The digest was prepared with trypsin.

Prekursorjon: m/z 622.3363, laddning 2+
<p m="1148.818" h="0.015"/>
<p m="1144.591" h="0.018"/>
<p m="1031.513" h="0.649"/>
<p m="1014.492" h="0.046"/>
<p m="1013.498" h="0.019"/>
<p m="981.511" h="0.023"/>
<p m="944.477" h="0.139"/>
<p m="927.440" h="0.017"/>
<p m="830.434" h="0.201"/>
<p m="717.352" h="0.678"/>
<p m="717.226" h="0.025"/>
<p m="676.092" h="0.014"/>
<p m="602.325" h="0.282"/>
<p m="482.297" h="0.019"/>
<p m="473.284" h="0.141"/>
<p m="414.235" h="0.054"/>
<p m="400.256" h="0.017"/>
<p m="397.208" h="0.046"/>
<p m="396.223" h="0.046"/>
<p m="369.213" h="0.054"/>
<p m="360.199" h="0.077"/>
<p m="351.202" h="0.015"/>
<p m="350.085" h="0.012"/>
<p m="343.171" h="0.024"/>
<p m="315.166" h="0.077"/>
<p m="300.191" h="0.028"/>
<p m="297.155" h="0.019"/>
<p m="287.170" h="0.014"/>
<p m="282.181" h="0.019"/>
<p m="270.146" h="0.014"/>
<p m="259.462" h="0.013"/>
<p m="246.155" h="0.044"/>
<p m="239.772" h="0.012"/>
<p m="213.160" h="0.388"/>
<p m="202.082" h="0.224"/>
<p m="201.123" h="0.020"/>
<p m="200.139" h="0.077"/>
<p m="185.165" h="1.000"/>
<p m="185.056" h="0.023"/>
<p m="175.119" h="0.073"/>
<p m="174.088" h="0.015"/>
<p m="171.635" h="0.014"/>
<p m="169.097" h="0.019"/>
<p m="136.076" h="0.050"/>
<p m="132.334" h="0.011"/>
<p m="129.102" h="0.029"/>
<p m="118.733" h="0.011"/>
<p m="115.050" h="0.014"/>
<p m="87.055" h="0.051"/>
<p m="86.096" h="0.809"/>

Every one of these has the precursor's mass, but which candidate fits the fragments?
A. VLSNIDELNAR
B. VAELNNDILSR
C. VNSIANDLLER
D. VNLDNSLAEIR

Best fit: A
Compare the matched b and y ions: 13 for A, 2 for B, 4 for C and 2 for D.

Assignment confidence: confident, 99%
Fragment matches:
175.119 → y1 +R
246.155 → y2 +A
360.199 → y3 +N
473.284 → y4 +L
602.325 → y5 +E
717.352 → y6 +D
830.434 → y7 +I
944.477 → y8 +N
1031.513 → y9 +S
1144.591 → y10 +L
213.160 → b2 +VL
300.191 → b3 +S
414.235 → b4 +N
343.171 → y3-NH3
1013.498 → y9-H2O
1014.492 → y9-NH3
282.181 → b3-H2O
396.223 → b4-H2O
397.208 → b4-NH3
185.165 → a2
174.088 → int SN-CO
201.123 → int LS
202.082 → int SN
297.155 → int LSN-H2O
315.166 → int LSN
86.096 → Imm-L/I
87.055 → Imm-N